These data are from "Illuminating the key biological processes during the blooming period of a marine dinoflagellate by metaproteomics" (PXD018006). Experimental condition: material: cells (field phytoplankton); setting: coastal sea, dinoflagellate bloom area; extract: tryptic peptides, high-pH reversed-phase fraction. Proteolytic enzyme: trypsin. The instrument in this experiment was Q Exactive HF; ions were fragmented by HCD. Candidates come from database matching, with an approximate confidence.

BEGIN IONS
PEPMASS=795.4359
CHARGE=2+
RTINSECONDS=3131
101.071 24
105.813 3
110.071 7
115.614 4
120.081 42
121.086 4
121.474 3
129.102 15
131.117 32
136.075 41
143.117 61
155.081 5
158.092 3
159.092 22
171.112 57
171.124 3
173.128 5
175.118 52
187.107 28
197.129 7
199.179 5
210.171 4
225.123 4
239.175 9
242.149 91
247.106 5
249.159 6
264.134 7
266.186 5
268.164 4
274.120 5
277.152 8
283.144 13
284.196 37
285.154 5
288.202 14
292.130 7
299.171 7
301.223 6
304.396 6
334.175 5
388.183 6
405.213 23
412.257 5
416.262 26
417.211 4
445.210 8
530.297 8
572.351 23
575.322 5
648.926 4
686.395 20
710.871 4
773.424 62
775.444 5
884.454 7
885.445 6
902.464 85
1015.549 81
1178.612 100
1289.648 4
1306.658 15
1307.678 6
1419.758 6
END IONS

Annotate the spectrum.
175.12 (y1 +R), 288.20 (y2 +I), 416.26 (y3 +Q), 572.35 (y5 +GV), 686.40 (y6 +N), 773.42 (y7 +S), 902.46 (y8 +E), 1015.55 (y9 +L), 1178.61 (y10 +Y), 1306.66 (y11 +Q), 1419.76 (y12 +L), 171.11 (b2 +GI), 284.20 (b3 +L), 412.26 (b4 +Q), 575.32 (b5 +Y), 158.09 (y1-NH3), 884.45 (y8-H2O), 885.45 (y8-NH3), 1289.65 (y11-NH3), 266.19 (b3-H2O), 143.12 (a2), 242.15 (internal LQ), 249.16 (internal YL-CO), 264.13 (internal QY-CO), 277.15 (internal YL), 285.15 (internal GVQ), 292.13 (internal QY), 405.21 (internal LQY), 101.07 (immonium Q), 136.08 (immonium Y)

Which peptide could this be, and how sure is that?
#1 GILQYLESNGVQIR (very high)